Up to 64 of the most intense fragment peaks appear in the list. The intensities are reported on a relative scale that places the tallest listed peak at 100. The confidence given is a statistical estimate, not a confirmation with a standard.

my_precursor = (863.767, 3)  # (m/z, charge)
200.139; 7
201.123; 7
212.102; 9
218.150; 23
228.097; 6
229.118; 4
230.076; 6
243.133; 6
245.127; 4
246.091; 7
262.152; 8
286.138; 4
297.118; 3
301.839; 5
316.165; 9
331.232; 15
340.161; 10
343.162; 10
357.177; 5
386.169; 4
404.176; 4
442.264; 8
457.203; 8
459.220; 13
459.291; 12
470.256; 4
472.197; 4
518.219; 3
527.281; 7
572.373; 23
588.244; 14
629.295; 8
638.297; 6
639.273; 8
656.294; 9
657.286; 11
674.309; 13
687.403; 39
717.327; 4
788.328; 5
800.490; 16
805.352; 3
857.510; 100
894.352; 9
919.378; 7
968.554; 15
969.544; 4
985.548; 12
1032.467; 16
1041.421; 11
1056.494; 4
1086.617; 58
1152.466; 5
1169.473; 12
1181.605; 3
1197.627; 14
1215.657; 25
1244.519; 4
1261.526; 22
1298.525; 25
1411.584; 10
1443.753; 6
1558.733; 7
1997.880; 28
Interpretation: ASSSANGVMNINDLETQGIDLQIAK
Confidence in the match: 99%
Modifications: none
Calculated monoisotopic mass: 2588.2752 Da
Share of listed intensity explained: 70%
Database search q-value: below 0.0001
Protein: Uncharacterized protein (SMACR_00711, A0A8S8ZSX0)
Protein positions: 33-57
Species: Sordaria macrospora
Measured neutral mass: 2588.279 Da
Ions assigned: y2-H2O+ (200.139) | y2-NH3+ (201.123) | y2+ (218.150) | b3-H2O+ (228.097) | internal DL (229.118) | internal ND (230.076) | internal LE (243.133) | internal MN (246.091) | internal GID (286.138) | y3+ (331.232) | internal IND (343.162) | internal DLQ (357.177) | b5-H2O+ (386.169) | b5+ (404.176) | y4-NH3+ (442.264) | internal NIND (457.203) | y4+ (459.291) | internal IDLQ (470.256) | b6+ (518.219) | y5+ (572.373) | b8-H2O+ (656.294) | b8-NH3+ (657.286) | b8+ (674.309) | y6+ (687.403) | b9-NH3+ (788.328) | y7+ (800.490) | b9+ (805.352) | y8+ (857.510) | b10+ (919.378) | y9-NH3+ (968.554) | y9+ (985.548) | b11+ (1032.467) | y10+ (1086.617) | y11-H2O+ (1197.627) | y11+ (1215.657) | b13-NH3+ (1244.519) | b13+ (1261.526) | y13+ (1443.753)
Likely interfering peptide: APFLEQFTDDWDSR [z=2] - y2+ (262.152) | b3+ (316.165) | y7+ (894.352) | y8+ (1041.421) | y10+ (1298.525)

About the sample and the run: Derived from Sordaria macrospora. Sample conditions: strain: R19027 (wild type); genotype: wild type; genome: PRJNA391581; material: mycelium; time: 7 days; medium: BMM liquid medium; method: trypsin digestion, pH 8. Enzyme: trypsin.